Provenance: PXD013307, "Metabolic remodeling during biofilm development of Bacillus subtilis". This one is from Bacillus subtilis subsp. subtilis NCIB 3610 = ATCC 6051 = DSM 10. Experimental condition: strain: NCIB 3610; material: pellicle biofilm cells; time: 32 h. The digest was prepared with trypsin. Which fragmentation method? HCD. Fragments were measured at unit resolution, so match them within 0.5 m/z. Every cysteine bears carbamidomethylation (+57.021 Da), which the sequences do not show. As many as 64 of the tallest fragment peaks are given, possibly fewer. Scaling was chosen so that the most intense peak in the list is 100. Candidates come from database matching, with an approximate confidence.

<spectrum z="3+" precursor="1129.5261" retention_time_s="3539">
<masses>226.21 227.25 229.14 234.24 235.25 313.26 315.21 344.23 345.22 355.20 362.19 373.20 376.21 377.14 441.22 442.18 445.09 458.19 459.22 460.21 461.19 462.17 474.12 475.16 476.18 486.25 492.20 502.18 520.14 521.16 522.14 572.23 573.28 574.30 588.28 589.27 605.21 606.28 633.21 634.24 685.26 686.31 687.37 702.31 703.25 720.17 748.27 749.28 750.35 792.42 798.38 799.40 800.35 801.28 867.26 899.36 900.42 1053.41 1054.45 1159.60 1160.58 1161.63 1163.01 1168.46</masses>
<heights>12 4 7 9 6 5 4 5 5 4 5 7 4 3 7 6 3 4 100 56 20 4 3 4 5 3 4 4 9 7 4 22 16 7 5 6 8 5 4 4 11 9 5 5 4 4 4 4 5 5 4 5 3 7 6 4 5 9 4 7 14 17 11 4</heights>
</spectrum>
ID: TINEAIQELKDEDTLLFMNDGEFDEETAR, probability 90%
Mods: none
Precursor mass error: +1.7 ppm
Bond coverage: 7 of 28
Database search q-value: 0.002
Protein: HTH-type transcriptional regulator ImmR (immR, P96631)
Residues: 79-107
Annotated peaks:
  459.22 y4-NH3
  476.18 y4
  605.21 y5
  702.31 y6-H2O
  720.17 y6
  867.26 y7
  899.36 b8
  1053.41 y9
  1054.45 y9+i
  1168.46 y10